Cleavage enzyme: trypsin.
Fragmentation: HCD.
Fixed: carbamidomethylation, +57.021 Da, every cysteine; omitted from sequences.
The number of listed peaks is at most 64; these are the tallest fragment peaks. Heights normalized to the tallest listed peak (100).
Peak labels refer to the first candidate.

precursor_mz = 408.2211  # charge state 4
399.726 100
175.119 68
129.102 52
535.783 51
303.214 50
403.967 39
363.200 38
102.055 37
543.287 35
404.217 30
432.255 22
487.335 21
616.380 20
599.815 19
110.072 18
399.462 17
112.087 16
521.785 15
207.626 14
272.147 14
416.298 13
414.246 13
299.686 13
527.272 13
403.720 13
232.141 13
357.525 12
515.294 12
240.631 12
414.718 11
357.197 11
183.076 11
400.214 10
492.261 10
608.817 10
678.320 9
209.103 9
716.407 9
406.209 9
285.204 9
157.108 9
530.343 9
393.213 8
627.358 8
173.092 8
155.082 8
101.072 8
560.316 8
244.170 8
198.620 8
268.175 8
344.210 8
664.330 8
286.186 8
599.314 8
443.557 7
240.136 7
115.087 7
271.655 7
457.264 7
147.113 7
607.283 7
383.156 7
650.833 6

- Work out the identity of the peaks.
  y1+ 175.119, y2+ 303.214, y3+ 432.255, y4+ 560.316, y8+++ 363.200, y9++ 608.817, y9+++ 406.209, b2+ 285.204, b3+ 414.246, b3++ 207.626, b4+ 543.287, b4++ 272.147, b6++ 414.718, b8++ 535.783, b8+++ 357.525, b9++ 599.815, b9+++ 400.214, b10++ 664.330, y1-H2O+ 157.108, y2-NH3+ 286.186, y4-H2O++ 271.655, y6-NH3++ 393.213, b2-NH3+ 268.175, b3-H2O++ 198.620, b8-NH3++ 527.272, a4+ 515.294, p-H2O++++ 403.720, p-NH3++++ 403.967, immonium Q 101.072, immonium E 102.055, immonium R-NH3 112.087, p-NH3++++ M+1 404.217

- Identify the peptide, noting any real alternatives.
  RKEEERLEQEKR [confident, 99%]

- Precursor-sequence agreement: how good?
  Expected m/z 408.2221; deviation -2.5 ppm.

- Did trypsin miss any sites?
  Yes, 4: after R1, K2, R6 and K11.